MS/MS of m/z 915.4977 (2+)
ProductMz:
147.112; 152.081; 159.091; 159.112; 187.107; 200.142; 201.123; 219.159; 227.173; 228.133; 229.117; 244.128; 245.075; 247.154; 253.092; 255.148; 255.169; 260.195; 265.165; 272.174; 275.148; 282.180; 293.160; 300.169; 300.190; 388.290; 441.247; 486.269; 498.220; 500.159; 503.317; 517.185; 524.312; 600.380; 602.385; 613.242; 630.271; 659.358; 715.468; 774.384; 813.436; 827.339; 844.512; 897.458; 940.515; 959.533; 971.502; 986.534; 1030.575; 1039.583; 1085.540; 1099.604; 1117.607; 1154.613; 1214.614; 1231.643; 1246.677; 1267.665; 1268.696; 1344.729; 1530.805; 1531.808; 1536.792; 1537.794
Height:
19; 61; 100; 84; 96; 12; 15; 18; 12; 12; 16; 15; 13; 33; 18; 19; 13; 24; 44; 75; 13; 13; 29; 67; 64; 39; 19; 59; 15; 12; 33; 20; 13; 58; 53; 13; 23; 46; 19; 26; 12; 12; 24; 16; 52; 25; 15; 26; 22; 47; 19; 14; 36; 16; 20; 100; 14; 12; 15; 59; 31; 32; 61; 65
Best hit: SVIWLNSADEIVDKIK
Posterior probability: 0.99
PTMs: none
Calculated mass: 1828.9935 Da
Error: -6.9 ppm
Explained intensity: 56%
Bonds covered: 14 of 15
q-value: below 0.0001
From protein: UDP-glycosyltransferase (Fjoh_0303, A5FN72)
Order taken from the database: S1-V2
Peak labels:
* 1231.643 = y11+
* 159.091 = immonium W
* 187.107 = b2+
* 159.112 = a2+
* 272.174 = internal IW-CO
* 300.169 = internal IW
* 300.190 = b3+
* 486.269 = b4+
* 1344.729 = y12+
* 602.385 = y5+
* 388.290 = y3+
* 1117.607 = y10+
* 503.317 = y4+
* 1531.808 = y13+ isotope
* 1530.805 = y13+
* 959.533 = y8+
* 260.195 = y2+
* 844.512 = y7+
* 1030.575 = y9+
* 1214.614 = y11-NH3+
* 147.112 = y1+
* 715.468 = y6+
* 244.128 = internal DK
* 1099.604 = y10-H2O+
* 282.180 = b3-H2O+
* 245.075 = internal DE
* 813.436 = y14-H2O++
* 228.133 = internal LN

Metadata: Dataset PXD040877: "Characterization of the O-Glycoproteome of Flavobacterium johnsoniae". The sample comes from Flavobacterium johnsoniae UW101. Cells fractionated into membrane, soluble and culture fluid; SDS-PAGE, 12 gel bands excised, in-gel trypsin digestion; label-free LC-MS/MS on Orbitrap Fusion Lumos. Digestion protease: trypsin. Recorded on Orbitrap Fusion Lumos.